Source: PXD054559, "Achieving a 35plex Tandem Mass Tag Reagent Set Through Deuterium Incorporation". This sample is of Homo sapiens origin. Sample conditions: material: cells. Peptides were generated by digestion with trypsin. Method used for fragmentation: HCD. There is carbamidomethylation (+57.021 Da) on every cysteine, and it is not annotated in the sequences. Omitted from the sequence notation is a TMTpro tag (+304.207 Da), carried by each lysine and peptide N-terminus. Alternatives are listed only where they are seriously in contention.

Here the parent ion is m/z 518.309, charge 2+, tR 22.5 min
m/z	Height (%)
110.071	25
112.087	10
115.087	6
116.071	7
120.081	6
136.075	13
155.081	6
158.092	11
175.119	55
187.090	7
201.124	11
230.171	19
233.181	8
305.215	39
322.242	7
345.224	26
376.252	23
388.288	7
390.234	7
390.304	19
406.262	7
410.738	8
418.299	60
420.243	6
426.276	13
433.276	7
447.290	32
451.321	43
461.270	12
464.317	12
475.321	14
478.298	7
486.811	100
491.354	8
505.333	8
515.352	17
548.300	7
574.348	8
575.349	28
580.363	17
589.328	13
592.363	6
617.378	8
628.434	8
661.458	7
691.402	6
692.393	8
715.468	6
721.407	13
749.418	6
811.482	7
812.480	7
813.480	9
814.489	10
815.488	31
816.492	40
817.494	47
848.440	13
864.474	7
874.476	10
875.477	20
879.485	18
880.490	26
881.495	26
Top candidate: AVSEVAR, 0.50; LSGEGLR, 0.10
Another sequence also explains some of the peaks.
Observed mass: 1034.603 Da
Fragment annotation (first sequence): immonium R-NH3 at 112.087 | y1-NH3 at 158.092 | y1 at 175.119 | intact tag at 305.215 | y3 at 345.224 | b1 at 376.252 | b2 at 475.321 | b4 at 691.402